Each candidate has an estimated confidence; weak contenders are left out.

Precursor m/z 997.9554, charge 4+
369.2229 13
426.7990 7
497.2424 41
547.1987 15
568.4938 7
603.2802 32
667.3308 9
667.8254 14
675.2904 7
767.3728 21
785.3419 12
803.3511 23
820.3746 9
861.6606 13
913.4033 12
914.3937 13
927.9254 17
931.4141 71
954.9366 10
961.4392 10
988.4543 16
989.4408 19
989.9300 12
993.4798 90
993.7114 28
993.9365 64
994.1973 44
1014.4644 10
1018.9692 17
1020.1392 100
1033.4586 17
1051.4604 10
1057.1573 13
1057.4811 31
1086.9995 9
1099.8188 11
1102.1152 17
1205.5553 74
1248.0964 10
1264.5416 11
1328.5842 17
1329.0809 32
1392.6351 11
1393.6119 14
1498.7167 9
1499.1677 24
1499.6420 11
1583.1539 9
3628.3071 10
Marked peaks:
m/z 369.2229: y3
m/z 767.3728: y7
m/z 993.4798: y9
m/z 497.2424: y9 2+
m/z 1205.5553: y11
m/z 603.2802: y11 2+
m/z 667.3308: y12 2+
m/z 1086.9995: y20 2+
m/z 1020.1392: y28 3+
m/z 547.1987: b5
m/z 675.2904: b6
m/z 803.3511: b7
m/z 931.4141: b8
m/z 1328.5842: b24 2+
m/z 1392.6351: b25 2+
m/z 785.3419: b7-H2O
m/z 913.4033: b8-H2O
m/z 914.3937: b8-NH3
m/z 993.7114: parent-NH3 4+
m/z 1329.0809: b24 2+ 13C
Best hit: SSDEQKQQPPNSFSQQHSETQGAEKPDPESSHSPPR, probability 90%
Molecular formula: C164H250N52O65; Precursor error: +1.7 ppm; Bonds covered: 10 of 35; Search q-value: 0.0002; Protein match: Ubiquinone biosynthesis protein COQ9, mitochondrial (COQ9, O75208); Taxon: Homo sapiens; Neutral mass: 3987.792 Da; Residues whose order the peaks leave open: S1-Q5, P9-Q16, H17-E24, P26-D27, P28-E29, S30-S33, P34-R36

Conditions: The study covers Homo sapiens and Mus musculus. The proteins had been digested by trypsin. Data were collected on Q Exactive.